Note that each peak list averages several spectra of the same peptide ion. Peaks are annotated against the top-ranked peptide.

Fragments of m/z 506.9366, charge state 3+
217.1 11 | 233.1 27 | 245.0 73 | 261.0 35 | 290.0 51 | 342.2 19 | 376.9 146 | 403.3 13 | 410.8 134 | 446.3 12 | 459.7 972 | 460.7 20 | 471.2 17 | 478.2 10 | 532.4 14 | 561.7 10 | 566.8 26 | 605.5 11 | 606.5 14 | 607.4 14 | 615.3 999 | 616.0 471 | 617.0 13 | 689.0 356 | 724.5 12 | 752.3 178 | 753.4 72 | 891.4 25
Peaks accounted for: {"y7": 891.4, "y9^2 +LK": 566.8, "y10^3 +P": 410.8, "y11^2 +F": 689.0, "y11^3": 459.7, "y10^2 or b11^2": 615.3}
Plausible peptides: {"AAFPLKPFDEIDR": 0.99}
PTMs: none
Calculated monoisotopic mass: 1517.7878 Da
Backbone bonds with an ion: 4 of 12
Protein's organism: Schizosaccharomyces pombe
Order taken from the database: L5-K6, P7-R13

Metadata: The sample was sourced from Schizosaccharomyces pombe. Peptides were fragmented with CID. Fragment masses are of low resolution, good to about 0.5 m/z.